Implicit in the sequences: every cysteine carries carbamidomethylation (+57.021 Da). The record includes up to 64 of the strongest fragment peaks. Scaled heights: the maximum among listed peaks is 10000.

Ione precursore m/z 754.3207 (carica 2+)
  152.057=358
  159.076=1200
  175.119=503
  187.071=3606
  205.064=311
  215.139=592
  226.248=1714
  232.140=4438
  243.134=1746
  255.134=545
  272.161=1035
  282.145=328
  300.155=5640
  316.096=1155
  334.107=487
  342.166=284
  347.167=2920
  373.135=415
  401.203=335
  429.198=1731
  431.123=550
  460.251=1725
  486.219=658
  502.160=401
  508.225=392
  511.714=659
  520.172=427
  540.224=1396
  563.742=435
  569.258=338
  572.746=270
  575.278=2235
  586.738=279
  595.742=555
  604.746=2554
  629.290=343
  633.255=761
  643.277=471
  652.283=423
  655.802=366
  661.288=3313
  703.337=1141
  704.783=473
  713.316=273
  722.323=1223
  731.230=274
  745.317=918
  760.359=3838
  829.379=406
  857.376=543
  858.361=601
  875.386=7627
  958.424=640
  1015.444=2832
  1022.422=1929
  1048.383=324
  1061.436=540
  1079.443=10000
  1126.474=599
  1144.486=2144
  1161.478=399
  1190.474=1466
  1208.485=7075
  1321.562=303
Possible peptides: {"DAIEGM(ox)N(deam)GQDLDGR": "99%"}
Elemental formula: C58H94N18O27S
Monoisotopic mass: 1506.6257 Da
Measured neutral mass: 1506.627 Da
Residues whose order the peaks leave open: D1-A2
Peak identities:
  152.057=358 "?"
  159.076=1200 "a2"
  175.119=503 "y1"
  187.071=3606 "b2"
  205.064=311 "internal GM(ox)"
  215.139=592 "internal IE-CO"
  226.248=1714 "?"
  232.140=4438 "y2"
  243.134=1746 "internal IE"
  255.134=545 "?"
  272.161=1035 "a3"
  282.145=328 "b3-H2O"
  300.155=5640 "b3"
  316.096=1155 "internal EGM(ox)-H2O"
  334.107=487 "internal EGM(ox)"
  342.166=284 "?"
  347.167=2920 "y3"
  373.135=415 "?"
  401.203=335 "a4"
  429.198=1731 "b4"
  431.123=550 "?"
  460.251=1725 "y4"
  486.219=658 "b5"
  502.160=401 "?"
  508.225=392 "y10-CH4SO++"
  511.714=659 "y9++"
  520.172=427 "?"
  540.224=1396 "y10++"
  563.742=435 "?"
  569.258=338 "b6-CH4SO"
  572.746=270 "y11-CH4SO++"
  575.278=2235 "y5"
  586.738=279 "?"
  595.742=555 "y11-H2O++"
  604.746=2554 "y11++"
  629.290=343 "y12-CH4SO++"
  633.255=761 "b6"
  643.277=471 "?"
  652.283=423 "y12-H2O++"
  655.802=366 "?"
  661.288=3313 "y12++"
  703.337=1141 "y6"
  704.783=473 "?"
  713.316=273 "?"
  722.323=1223 "precursor-CH4SO++"
  731.230=274 "?"
  745.317=918 "precursor-H2O++"
  760.359=3838 "y7"
  829.379=406 "?"
  857.376=543 "y8-H2O"
  858.361=601 "y8-NH3"
  875.386=7627 "y8"
  958.424=640 "y9-CH4SO"
  1015.444=2832 "y10-CH4SO"
  1022.422=1929 "y9"
  1048.383=324 "b10"
  1061.436=540 "y10-H2O"
  1079.443=10000 "y10"
  1126.474=599 "?"
  1144.486=2144 "y11-CH4SO"
  1161.478=399 "b11"
  1190.474=1466 "y11-H2O"
  1208.485=7075 "y11"
  1321.562=303 "y12"

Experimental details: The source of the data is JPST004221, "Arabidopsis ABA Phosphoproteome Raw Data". The material is from Arabidopsis thaliana. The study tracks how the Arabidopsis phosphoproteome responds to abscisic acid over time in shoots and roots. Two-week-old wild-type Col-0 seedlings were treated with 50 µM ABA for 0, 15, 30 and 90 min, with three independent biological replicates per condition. Conditions of this sample: strain: Col-0; genotype: wild type; material: shoot; treatment: abscisic acid (ABA); dose: 50 µM; time: 90 min; extract: phosphopeptide enrichment (HAMMOC). The enzyme used for digestion was trypsin. These are HCD spectra acquired on Q Exactive.